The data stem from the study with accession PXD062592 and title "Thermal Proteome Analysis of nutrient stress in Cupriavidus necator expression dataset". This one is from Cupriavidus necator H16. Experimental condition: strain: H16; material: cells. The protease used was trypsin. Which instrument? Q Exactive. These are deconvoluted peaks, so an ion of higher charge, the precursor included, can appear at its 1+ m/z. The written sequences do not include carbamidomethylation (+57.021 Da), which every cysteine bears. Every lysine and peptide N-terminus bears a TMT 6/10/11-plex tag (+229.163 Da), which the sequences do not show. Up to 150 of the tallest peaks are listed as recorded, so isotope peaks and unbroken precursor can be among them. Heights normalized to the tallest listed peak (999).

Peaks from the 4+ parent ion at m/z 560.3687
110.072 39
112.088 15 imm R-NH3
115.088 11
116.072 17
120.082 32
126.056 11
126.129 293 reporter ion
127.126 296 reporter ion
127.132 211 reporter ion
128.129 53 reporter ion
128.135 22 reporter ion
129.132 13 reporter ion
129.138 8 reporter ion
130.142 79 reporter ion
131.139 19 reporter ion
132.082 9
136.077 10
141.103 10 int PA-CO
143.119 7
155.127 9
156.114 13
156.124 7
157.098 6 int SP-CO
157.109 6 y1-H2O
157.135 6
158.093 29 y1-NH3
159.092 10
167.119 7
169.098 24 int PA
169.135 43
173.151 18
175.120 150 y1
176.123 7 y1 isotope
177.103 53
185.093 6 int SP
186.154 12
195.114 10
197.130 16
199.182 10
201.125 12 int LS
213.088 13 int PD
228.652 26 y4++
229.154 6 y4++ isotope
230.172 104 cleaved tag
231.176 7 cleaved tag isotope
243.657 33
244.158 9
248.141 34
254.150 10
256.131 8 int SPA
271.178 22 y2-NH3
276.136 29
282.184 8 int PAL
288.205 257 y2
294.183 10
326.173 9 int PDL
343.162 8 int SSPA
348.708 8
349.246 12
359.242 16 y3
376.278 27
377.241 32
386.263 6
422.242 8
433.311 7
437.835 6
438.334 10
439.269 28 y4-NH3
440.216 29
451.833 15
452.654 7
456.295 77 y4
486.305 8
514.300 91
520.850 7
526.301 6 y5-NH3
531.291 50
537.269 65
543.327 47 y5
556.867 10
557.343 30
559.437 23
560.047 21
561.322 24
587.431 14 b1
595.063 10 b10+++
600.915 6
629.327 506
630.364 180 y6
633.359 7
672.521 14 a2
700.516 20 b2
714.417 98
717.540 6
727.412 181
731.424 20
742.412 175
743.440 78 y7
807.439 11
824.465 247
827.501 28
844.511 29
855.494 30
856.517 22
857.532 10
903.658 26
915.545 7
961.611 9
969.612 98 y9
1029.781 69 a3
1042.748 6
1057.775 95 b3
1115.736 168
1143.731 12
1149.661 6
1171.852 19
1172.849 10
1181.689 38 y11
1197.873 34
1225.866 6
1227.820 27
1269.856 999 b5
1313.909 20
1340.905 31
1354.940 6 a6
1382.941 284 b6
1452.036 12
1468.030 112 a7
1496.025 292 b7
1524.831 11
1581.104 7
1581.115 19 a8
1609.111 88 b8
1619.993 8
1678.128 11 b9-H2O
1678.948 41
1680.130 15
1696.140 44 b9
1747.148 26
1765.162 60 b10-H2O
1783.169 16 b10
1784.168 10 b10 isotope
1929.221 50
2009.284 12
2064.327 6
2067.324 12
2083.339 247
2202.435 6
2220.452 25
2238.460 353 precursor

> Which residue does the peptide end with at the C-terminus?
Arginine (R).

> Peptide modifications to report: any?
The answer is no.

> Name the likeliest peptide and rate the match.
KLKPDLLLSSPALR, probability 0.99

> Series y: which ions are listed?
y1, y2, y3, y4, y5, y6, y7, y9 and y11.

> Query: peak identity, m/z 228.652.
m/z: 228.652 | Ion: y4++ | Description: the last 4 residues (PALR), charge 2+